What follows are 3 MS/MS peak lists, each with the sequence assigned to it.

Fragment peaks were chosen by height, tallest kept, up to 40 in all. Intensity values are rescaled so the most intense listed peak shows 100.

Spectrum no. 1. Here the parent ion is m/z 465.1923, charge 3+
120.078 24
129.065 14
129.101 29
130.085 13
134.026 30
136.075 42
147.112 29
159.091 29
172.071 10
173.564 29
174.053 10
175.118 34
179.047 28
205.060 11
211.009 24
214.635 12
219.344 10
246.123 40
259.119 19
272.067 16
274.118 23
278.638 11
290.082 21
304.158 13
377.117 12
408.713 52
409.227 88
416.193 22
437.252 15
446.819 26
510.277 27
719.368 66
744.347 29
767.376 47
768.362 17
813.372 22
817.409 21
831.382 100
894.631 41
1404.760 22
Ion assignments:
175.118,y1 +R
409.227,y3 +PH
510.277,y4 +T
744.347,y6 +SM[+15.9949]
831.382,y7 +S
416.193,y7^2
290.082,b2 +C[+58.0055]Q
377.117,b3 +S
767.376,y7-CH4SO
813.372,y7-H2O
272.067,b2-H2O
134.026,a1
159.091,immonium W
Candidates, best first:
* C[+58.0055]QSWSSM[+15.9949]TPHR | 90%

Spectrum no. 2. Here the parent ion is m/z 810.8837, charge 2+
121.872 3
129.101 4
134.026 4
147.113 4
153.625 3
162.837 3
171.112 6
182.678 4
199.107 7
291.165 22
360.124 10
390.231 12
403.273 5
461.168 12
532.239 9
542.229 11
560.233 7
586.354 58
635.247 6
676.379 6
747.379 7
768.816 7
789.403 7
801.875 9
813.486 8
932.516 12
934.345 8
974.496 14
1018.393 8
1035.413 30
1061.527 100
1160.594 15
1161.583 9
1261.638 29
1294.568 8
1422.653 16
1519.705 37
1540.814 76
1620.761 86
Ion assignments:
147.113,y1 +K
291.165,y3 +SG
390.231,y4 +V
586.354,y6 +PV
813.486,y8 +NI
974.496,y9 +C[+58.0055]
1061.527,y10 +S
1160.594,y11 +V
1261.638,y12 +T
1422.653,y13 +C[+58.0055]
1519.705,y14 +P
199.107,b2 +TP
360.124,b3 +C[+58.0055]
461.168,b4 +T
560.233,b5 +V
1035.413,b9
129.101,y1-H2O
542.229,b5-H2O
1018.393,b9-NH3
171.112,a2
532.239,a5
801.875,precursor-H2O^2
1620.761,precursor
Candidates, best first:
* TPC[+58.0055]TVSC[+58.0055]NIPVVSGK | 90%

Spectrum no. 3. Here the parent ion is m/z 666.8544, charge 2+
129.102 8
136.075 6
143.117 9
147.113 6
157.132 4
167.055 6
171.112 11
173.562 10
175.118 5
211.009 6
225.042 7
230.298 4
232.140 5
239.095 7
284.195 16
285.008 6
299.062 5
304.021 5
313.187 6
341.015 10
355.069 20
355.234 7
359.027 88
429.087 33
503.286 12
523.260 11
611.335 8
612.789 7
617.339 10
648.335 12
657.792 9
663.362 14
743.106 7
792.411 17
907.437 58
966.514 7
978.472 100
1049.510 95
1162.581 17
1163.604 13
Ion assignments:
147.113,y1 +K
663.362,y7
792.411,y8 +E
907.437,y9 +D
978.472,y10 +A
1049.510,y11 +A
1162.581,y12 +L
171.112,b2 +GI
284.195,b3 +L
355.234,b4 +A
129.102,y1-H2O
143.117,a2
Candidates, best first:
* GILAADESTGSIAK | 98%

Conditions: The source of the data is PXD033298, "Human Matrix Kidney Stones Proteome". The origin of the sample is Homo sapiens. Proteomic characterisation of human kidney matrix stones to describe their protein composition. Three stones from patients with nephrolithiasis were each analysed in up to three technical replicate LC-MS/MS runs, without a comparison group. The digest was prepared with trypsin. Instrument used: Orbitrap Fusion.